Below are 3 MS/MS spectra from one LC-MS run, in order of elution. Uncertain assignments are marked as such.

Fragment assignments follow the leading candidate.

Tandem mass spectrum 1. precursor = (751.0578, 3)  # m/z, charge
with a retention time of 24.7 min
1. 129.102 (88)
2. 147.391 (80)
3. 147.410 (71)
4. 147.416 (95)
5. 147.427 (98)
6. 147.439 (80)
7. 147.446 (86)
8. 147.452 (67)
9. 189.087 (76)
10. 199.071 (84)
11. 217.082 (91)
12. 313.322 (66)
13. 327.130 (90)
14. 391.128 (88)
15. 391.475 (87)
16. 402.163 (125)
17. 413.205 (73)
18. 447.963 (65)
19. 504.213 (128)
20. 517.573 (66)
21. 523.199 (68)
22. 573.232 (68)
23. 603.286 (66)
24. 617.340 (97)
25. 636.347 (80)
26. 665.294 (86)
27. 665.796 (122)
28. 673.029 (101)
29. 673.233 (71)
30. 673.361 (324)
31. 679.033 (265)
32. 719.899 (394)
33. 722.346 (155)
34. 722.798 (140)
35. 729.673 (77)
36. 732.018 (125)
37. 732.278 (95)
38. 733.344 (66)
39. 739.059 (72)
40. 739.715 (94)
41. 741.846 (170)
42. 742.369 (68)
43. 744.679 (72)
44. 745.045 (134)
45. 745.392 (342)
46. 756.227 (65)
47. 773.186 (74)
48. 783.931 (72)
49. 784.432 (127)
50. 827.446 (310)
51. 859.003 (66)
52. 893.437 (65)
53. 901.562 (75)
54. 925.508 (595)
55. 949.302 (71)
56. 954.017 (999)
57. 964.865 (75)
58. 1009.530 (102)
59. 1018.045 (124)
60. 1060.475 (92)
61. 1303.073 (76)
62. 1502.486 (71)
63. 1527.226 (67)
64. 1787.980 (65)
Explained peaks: 719.899 -> y12²⁺ | 783.931 -> y13²⁺ | 827.446 -> y14²⁺ | 925.508 -> y16²⁺ | 954.017 -> y17²⁺ | 636.347 -> y17³⁺ | 1018.045 -> y18²⁺ | 679.033 -> y18³⁺ | 217.082 -> b2 | 402.163 -> b4 | 1009.530 -> y18-NH3²⁺ | 199.071 -> b2-H2O | 327.130 -> b3-H2O | 189.087 -> a2 | 784.432 -> y13²⁺ iso1
Top candidate: DTQGPVSQPFQQPEKPGRVR 0.90
Formula: C97H155N31O31; Calculated monoisotopic mass: 2250.1505 Da

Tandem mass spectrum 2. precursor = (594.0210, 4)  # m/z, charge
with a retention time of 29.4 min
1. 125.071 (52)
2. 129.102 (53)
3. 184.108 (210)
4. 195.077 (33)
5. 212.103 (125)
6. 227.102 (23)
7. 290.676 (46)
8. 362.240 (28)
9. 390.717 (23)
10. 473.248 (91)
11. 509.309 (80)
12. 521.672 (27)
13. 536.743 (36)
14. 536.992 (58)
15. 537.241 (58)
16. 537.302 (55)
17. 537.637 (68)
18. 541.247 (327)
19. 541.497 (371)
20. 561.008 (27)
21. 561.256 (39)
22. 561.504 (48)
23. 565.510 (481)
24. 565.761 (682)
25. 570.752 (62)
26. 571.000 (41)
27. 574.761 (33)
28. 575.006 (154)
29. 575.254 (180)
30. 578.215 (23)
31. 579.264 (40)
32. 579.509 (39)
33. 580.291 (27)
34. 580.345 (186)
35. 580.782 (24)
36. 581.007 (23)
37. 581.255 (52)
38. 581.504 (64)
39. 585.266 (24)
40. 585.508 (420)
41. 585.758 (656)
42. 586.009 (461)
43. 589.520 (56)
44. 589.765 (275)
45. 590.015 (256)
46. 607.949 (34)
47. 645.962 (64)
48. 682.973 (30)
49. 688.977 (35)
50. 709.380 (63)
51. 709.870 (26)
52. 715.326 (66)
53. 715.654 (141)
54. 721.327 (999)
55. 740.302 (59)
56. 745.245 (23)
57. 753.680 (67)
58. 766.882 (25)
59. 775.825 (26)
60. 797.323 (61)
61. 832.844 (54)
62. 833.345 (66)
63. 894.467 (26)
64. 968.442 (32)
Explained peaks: 362.240 -> y3 | 509.309 -> y4 | 580.345 -> y5 | 290.676 -> y5²⁺ | 390.717 -> y7²⁺ | 894.467 -> y8 | 473.248 -> y12³⁺ | 766.882 -> y13²⁺ | 607.949 -> y15³⁺ | 968.442 -> y16²⁺ | 645.962 -> y16³⁺ | 688.977 -> y17³⁺ | 721.327 -> y18³⁺ | 541.247 -> y18⁴⁺ | 753.680 -> y19³⁺ | 565.510 -> y19⁴⁺ | 212.103 -> b2 | 740.302 -> b12²⁺ | 797.323 -> b13²⁺ | 832.844 -> b14²⁺ | 129.102 -> y1-H2O | 195.077 -> b2-NH3 | 184.108 -> a2 | 589.520 -> prec-H2O⁴⁺ | 589.765 -> prec-NH3⁴⁺ | 745.245 -> int(PENC(cam)ED) | 541.497 -> y18⁴⁺ iso1 | 565.761 -> y19⁴⁺ iso1 | 590.015 -> prec-NH3⁴⁺ iso1 | 833.345 -> b14²⁺ iso1
Top candidate: NPPENC(cam)EDC(cam)HILNAEAFKSK 0.99
Formula: C99H153N29O35S2; Calculated monoisotopic mass: 2372.0525 Da

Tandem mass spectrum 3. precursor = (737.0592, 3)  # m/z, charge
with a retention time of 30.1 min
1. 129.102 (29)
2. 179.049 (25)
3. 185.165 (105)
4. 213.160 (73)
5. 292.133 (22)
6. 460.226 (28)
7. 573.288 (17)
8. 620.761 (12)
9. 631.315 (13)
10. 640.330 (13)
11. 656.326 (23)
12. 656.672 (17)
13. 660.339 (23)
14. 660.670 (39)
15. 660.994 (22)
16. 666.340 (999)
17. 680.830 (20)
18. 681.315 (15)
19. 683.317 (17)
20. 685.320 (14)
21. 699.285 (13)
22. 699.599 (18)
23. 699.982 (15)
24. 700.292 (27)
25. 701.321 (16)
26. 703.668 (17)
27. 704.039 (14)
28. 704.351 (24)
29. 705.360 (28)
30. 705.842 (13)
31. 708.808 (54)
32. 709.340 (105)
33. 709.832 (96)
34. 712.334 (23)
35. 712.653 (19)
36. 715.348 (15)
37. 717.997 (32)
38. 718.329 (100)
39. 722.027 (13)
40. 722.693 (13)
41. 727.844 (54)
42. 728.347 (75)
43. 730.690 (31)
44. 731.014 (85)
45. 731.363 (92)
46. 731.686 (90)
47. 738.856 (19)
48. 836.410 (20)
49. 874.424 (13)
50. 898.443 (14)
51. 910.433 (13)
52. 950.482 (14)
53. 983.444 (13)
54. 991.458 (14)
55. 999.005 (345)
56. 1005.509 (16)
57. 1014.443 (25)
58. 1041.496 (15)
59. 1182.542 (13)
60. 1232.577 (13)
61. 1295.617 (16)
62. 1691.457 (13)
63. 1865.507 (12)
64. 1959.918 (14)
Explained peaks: 1005.509 -> y8 | 950.482 -> y17²⁺ | 999.005 -> y18²⁺ | 666.340 -> y18³⁺ | 213.160 -> b2 | 129.102 -> y1-H2O | 874.424 -> y7-H2O | 660.339 -> b7-H2O | 185.165 -> a2
Top candidate: VIPGSHSGINNKLTC(cam)HLSFK 0.60

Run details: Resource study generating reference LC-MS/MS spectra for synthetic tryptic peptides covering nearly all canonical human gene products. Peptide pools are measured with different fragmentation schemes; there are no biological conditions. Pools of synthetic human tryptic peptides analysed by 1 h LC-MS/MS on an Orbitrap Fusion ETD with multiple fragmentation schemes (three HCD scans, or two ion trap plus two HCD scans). Experimental condition: run type: standard. Fragmentation was done with HCD. Source: synthetic peptides.